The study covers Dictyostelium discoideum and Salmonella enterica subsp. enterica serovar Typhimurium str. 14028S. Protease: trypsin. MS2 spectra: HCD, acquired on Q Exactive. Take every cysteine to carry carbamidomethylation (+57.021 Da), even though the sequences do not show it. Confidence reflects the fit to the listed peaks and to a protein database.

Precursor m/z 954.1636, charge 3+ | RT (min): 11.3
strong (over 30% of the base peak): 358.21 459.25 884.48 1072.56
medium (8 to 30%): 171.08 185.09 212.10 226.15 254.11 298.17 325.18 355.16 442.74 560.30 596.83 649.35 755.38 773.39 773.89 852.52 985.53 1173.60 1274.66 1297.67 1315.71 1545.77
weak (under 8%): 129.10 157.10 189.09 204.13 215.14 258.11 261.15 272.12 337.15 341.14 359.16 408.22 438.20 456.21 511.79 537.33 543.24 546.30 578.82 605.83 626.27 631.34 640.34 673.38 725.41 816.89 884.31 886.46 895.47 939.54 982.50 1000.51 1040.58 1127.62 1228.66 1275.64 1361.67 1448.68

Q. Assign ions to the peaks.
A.
y2	204.13
y3	261.15
y4	358.21
y5	459.25
y6	560.30
y7	673.38
y9	884.48
y9 2+	442.74
y10	985.53
y11	1072.56
y12	1173.60
y13	1274.66
y14	1361.67
y16	1545.77
y16 2+	773.39
y17 2+	816.89
b2	215.14
b8	852.52
b9	939.54
b11	1127.62
b12	1228.66
b13	1315.71
y1-H2O	129.10
b3-H2O	298.17
b10-H2O 2+	511.79
b12-H2O 2+	605.83
b13-H2O 2+	649.35
internal SP-CO	157.10
internal ST-H2O	171.08
internal SP	185.09
internal ST	189.09
internal PN	212.10
internal PK	226.15
internal SPS-H2O	254.11
internal SPS	272.12
internal PNL	325.18
internal SPSS	359.16
y16 2+ 13C	773.89

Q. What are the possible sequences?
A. LTTPKPTISTSTSPSSTTSTPNLTTPGGK - confident

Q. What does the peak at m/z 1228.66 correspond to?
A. Peak m/z 1228.66 -> b12: the first 12 residues (LTTPKPTISTST), charge 1+.

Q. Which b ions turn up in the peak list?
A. b2, b8, b9, b11, b12 and b13.

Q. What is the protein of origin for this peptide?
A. Uncharacterized protein (DDB_G0281279, Q54U48, Dictyostelium discoideum), residues 88 to 116.

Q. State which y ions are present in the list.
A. y2, y3, y4, y5, y6, y7, y9, y10, y11, y12, y13, y14, y16 and y17.